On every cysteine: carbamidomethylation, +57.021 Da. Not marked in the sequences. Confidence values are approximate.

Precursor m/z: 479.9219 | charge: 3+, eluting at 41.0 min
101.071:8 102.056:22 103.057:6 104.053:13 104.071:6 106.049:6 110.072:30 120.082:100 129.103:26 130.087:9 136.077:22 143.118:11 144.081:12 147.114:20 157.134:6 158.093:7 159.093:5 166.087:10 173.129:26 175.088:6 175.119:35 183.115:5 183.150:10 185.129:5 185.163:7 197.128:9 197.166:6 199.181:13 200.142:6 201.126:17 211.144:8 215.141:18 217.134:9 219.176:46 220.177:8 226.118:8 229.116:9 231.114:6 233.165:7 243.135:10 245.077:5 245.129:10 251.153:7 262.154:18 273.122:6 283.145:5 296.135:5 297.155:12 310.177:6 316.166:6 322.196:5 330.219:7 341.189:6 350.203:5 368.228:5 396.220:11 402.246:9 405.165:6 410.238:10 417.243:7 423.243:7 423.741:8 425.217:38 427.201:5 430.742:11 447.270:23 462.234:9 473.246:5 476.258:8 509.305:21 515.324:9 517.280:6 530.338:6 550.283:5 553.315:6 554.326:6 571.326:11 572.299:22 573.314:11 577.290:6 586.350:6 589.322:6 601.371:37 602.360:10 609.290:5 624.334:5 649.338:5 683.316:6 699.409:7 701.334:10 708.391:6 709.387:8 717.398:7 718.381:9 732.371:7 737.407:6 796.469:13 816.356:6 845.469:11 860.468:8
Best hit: IPQAVIDEFYSR
Probability: 99%
PTMs: none
Molecular formula: C66H100N16O20
Calculated monoisotopic mass: 1436.7300 Da
Cleavages seen: 9 of 11
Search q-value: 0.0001
Organism: Homo sapiens
Fragment ions: 120.082 immonium F, 425.217 y3, 175.119 y1, 136.077 immonium Y, 102.056 immonium E, 509.305 b5, 262.154 y2, 297.155 int(PQA), 245.129 y2-17, 183.150 a2, 410.238 b4, 701.334 y5, 211.144 b2, 101.071 immonium Q, 158.093 y1-17, 737.407 b7, 683.316 y5-18, 816.356 y6, 624.334 int(PQAVID), 550.283 y9^2

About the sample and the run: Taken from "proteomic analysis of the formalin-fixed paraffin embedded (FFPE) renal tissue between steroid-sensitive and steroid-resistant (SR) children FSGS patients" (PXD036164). Organism: Homo sapiens. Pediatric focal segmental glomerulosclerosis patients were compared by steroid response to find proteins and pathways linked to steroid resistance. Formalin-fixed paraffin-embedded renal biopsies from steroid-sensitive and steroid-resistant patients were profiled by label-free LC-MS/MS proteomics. Protease used: trypsin. These are HCD spectra acquired on Q Exactive HF.